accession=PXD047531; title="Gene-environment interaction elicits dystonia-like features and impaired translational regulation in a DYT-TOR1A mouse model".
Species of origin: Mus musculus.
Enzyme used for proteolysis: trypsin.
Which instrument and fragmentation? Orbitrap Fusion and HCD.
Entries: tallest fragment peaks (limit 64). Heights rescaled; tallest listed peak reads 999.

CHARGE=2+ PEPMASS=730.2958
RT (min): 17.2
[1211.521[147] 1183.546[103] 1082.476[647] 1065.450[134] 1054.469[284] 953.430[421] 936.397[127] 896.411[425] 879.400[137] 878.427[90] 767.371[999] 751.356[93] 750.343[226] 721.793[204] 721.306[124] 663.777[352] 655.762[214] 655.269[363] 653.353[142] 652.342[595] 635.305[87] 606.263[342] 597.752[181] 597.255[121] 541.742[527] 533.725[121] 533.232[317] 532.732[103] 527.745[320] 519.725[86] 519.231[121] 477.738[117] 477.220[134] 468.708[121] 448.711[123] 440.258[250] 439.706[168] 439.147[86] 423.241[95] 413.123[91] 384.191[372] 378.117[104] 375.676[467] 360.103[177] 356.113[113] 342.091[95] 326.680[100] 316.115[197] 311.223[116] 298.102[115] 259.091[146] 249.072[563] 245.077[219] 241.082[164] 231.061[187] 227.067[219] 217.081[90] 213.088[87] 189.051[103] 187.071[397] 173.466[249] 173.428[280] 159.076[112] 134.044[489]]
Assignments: 134.044 (y1) | 159.076 (int EG-CO) | 187.071 (int EG) | 213.088 (int PD) | 217.081 (int DE-CO) | 227.067 (int DE-H2O) | 231.061 (y2-H2O) | 241.082 (int EE-H2O) | 245.077 (int DE) | 249.072 (y2) | 259.091 (int EE) | 298.102 (int EGE-H2O) | 311.223 (b2) | 316.115 (int EGE) | 360.103 (y3-H2O) | 375.676 (b6-NH3²⁺) | 378.117 (y3) | 384.191 (b6²⁺) | 423.241 (b3-NH3) | 439.706 (b7-H2O²⁺) | 440.258 (b3) | 448.711 (b7²⁺) | 468.708 (b8-NH3²⁺) | 477.220 (b8²⁺) | 532.732 (b9-H2O²⁺) | 533.232 (b9-NH3²⁺) | 541.742 (b9²⁺) | 597.255 (b10-H2O²⁺) | 597.752 (b10-NH3²⁺) | 606.263 (b10²⁺) | 652.342 (b5) | 655.269 (b11-NH3²⁺) | 663.777 (b11²⁺) | 750.343 (b6-NH3) | 767.371 (b6) | 896.411 (b7) | 936.397 (b8-NH3) | 953.430 (b8) | 1065.450 (b9-NH3) | 1082.476 (b9) | 1211.521 (b10)
Interpretation: (+26.02)-KREPDDEGEEDD
Chance of being right: 90%
Modifications: an acetaldehyde adduct on the N-terminus
Calculated monoisotopic mass: 1458.5747 Da
Mass error: +1.6 ppm
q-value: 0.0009
Organism: Mus musculus
Order not shown by the fragments: K1-R2, P4-D5